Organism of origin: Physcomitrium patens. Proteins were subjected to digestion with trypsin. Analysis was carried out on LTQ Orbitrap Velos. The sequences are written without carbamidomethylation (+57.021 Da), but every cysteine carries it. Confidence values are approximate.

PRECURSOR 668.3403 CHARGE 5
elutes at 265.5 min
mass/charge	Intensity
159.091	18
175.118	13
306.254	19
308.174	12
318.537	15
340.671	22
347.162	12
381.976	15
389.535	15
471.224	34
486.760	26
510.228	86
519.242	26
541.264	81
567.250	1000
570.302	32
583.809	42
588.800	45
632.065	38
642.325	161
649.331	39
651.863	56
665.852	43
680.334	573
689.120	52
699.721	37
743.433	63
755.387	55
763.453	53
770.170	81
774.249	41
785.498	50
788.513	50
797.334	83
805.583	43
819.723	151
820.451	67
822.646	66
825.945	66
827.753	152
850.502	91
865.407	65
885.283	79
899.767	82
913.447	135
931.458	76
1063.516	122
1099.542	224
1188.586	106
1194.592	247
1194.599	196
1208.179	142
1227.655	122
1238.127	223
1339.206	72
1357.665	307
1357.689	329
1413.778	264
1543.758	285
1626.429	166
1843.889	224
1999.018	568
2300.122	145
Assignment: VAHYVHLCTLYWWLRPFGSSAILGGYDR (prob. 99%)
Modifications: only the fixed ones; Chemical formula: C158H225N41O38S; Calculated monoisotopic mass: 3336.6655 Da; Precursor mass error: -0.1 ppm; Intensity explained: 47%; Backbone bonds with an ion: 14 of 27; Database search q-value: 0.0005; Measured neutral mass: 3336.665 Da
Peak annotations: y5 567.25; y6 680.33; b15 1999.02; b11 1357.67; b12 1543.76; b10 1194.60; b18 2300.12; b9-H2O 1063.52; y4 510.23; b9^2+ 541.26; b7 820.45; b13^2+ 865.41; b10-H2O^2+ 588.80; b5 570.30; y6^2+ 340.67; immonium W 159.09; y1 175.12; b3 308.17